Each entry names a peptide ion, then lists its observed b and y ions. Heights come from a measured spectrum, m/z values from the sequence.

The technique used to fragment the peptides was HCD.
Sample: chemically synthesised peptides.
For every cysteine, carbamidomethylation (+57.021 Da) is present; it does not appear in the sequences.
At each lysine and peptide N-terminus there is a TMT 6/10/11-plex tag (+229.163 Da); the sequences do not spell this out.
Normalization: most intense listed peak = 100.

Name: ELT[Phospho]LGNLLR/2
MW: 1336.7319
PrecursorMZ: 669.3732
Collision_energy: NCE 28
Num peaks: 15
175.119 47 y1
288.203 10 y2
359.213 23 b1
401.287 9 y3
472.297 17 b2
515.330 9 y4
572.352 27 y5
653.311 9 b3
685.436 100 y6
766.395 3 b4
823.416 4 b5
937.459 7 b6
979.534 3 y8
1050.543 5 b7
1163.627 8 b8

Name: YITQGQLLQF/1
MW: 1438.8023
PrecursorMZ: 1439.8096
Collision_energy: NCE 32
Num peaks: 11
294.145 1 y2
393.234 30 b1
506.318 34 b2
607.365 28 b3
735.424 35 b4
792.445 28 b5
920.504 100 b6
934.499 1 y8
1033.588 81 b7
1146.672 52 b8
1274.731 27 b9

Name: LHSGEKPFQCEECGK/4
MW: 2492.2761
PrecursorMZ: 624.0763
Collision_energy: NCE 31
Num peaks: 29
240.660 2 b2^2
284.176 5 b3^2
297.168 16 y3^2
312.687 2 b4^2
343.254 5 b1
370.894 17 b6^3
376.276 15 y1
377.208 5 b5^2
403.245 4 b7^3
433.297 64 y2
452.268 11 b8^3
480.313 11 b2
494.954 30 b9^3
506.225 5 y6^2
548.297 14 b10^3
555.837 100 b6^2
591.312 30 b11^3
593.328 71 y3
634.326 24 b12^3
677.898 20 b8^2
692.315 6 y9^2
722.370 40 y4
741.927 48 b9^2
753.409 12 b5
821.942 9 b10^2
851.413 12 y5
886.464 14 b11^2
950.985 18 b12^2
1011.444 11 y6

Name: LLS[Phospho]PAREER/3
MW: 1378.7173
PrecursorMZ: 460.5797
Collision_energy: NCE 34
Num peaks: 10
175.119 24 y1
295.156 6 y4^2
304.162 32 y2
330.675 3 y5^2
343.254 16 b1
379.201 100 y6^2
433.204 11 y3
456.338 8 b2
474.267 2 b6^2
538.789 1 b7^2

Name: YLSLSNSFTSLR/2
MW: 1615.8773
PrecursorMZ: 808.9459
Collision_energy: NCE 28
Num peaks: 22
175.119 59 y1
288.203 6 y2
375.235 9 y3
393.234 100 b1
476.283 7 y4
506.318 68 b2
593.350 34 b3
612.833 13 y11^2
706.434 24 b4
710.383 7 y6
793.466 19 b5
824.426 12 y7
907.509 10 b6
911.458 37 y8
994.541 13 b7
1024.542 21 y9
1111.574 60 y10
1141.609 12 b8
1224.658 64 y11
1242.657 12 b9
1329.689 10 b10
1442.773 14 b11

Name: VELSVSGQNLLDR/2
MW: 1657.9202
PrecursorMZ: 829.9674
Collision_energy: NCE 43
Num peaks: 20
175.119 100 y1
290.146 8 y2
329.239 44 b1
403.230 6 y3
458.281 64 b2
516.314 7 y4
571.365 25 b3
658.397 37 b4
757.466 17 b5
815.437 5 y7
844.498 10 b6
901.519 6 b7
902.469 8 y8
1001.537 6 y9
1029.578 6 b8
1088.569 9 y10
1143.621 6 b9
1201.654 8 y11
1330.696 9 y12
1484.816 3 b12

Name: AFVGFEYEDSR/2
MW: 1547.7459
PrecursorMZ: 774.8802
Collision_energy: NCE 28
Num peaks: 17
175.119 9 y1
262.151 100 y2
301.207 18 b1
377.178 7 y3
448.276 13 b2
547.344 16 b3
604.366 6 b4
669.284 8 y5
751.434 6 b5
880.477 18 b6
1002.416 14 y8
1043.540 3 b7
1101.485 6 y9
1172.583 6 b8
1248.553 13 y10
1287.609 60 b9
1374.641 3 b10

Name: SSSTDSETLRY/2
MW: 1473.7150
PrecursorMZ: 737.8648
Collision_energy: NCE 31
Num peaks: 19
182.081 2 y1
317.202 13 b1
338.182 4 y2
404.234 5 b2
451.266 4 y3
491.266 5 b3
552.314 24 y4
592.314 7 b4
647.328 48 b10^2
707.341 100 b5
768.389 92 y6
794.373 15 b6
883.416 7 y7
923.416 43 b7
984.463 7 y8
1024.463 37 b8
1071.495 11 y9
1137.547 13 b9
1158.527 21 y10

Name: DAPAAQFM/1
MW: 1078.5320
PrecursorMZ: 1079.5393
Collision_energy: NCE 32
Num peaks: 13
150.058 4 y1
297.127 4 y2
345.197 75 b1
416.234 99 b2
425.185 3 y3
496.222 2 y4
513.287 30 b3
584.324 82 b4
655.361 85 b5
664.312 22 y6
735.349 8 y7
783.420 100 b6
930.488 37 b7

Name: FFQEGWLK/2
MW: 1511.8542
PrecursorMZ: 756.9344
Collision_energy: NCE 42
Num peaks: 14
376.276 100 y1
377.239 96 b1
489.360 50 y2
524.307 46 b2
652.366 41 b3
675.439 17 y3
732.461 38 y4
781.408 30 b4
838.430 41 b5
861.503 18 y5
989.562 8 y6
1024.509 14 b6
1136.630 10 y7
1137.593 9 b7

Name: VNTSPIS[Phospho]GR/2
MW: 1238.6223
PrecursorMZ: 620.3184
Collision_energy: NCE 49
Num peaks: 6
175.119 100 y1
232.140 31 y2
329.239 66 b1
443.282 74 b2
544.329 67 b3
631.361 58 b4